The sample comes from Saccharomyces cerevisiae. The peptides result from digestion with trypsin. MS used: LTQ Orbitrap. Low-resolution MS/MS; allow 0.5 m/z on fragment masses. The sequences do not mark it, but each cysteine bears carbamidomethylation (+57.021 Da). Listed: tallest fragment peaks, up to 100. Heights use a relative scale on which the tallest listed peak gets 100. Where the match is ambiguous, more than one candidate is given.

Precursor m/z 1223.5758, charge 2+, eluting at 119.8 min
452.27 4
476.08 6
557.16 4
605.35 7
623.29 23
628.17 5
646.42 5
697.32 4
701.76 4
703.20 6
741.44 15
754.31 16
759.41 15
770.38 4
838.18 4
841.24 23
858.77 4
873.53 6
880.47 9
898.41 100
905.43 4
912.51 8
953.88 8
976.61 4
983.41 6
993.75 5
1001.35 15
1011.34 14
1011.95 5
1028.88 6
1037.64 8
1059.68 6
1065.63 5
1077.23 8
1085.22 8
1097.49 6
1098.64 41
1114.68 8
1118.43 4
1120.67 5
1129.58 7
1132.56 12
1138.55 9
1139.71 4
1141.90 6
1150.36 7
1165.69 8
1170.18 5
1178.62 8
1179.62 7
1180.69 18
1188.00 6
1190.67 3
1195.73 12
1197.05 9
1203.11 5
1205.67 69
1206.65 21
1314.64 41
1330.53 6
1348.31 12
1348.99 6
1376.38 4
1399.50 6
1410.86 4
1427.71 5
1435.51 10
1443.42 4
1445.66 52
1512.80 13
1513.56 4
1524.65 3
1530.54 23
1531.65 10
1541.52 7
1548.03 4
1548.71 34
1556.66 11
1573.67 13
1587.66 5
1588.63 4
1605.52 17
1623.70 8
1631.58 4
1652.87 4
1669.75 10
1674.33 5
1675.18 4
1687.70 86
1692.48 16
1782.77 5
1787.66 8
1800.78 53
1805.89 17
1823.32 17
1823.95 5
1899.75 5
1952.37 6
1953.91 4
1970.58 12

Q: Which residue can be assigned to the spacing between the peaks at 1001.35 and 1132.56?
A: Difference 131.21, in line with methionine (M) (residue mass 131.04).

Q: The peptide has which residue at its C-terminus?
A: Lysine, symbol K.

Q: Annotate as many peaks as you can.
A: y4 at 476.08 | y5 +F at 623.29 | y6 +M at 754.31 | y7 +S at 841.24 | y8 +G at 898.41 | y9 +L at 1011.34 | y10 +S at 1098.64 | y12 +TD at 1314.64 | y13 +M at 1445.66 | y14 +Q at 1573.67 | y15 +N at 1687.70 | y16 +I at 1800.78 | y17 +V at 1899.75 | y19^2 +SS at 1037.64 | y21^2 +SD at 1138.55 | y22^2 +V at 1188.00 | b7 at 646.42 | b8 +I at 759.41 | b9 +N at 873.53 | b10 +Q at 1001.35 | b11 +M at 1132.56 | b13 +TD at 1348.31 | b14 +S at 1435.51 | b15 +L at 1548.71 | b16 +G at 1605.52 | b17 +S at 1692.48 | b18 +M at 1823.95 | b19 +F at 1970.58 | y5-H2O at 605.35 | y8-H2O at 880.47 | y13-H2O at 1427.71 | y14-NH3 at 1556.66 | y15-H2O at 1669.75 | y16-H2O at 1782.77 | b7-H2O at 628.17 | b8-H2O at 741.44 | b10-H2O at 983.41 | b13-H2O at 1330.53 | b15-H2O at 1530.54 | b16-H2O at 1587.66 | b18-H2O at 1805.89 | b19-NH3 at 1953.91

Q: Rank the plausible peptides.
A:
1. AVSDSSVINQMTDSLGSMFTDIK [0.99]

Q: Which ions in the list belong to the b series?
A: b7, b8, b9, b10, b11, b13, b14, b15, b16, b17, b18 and b19.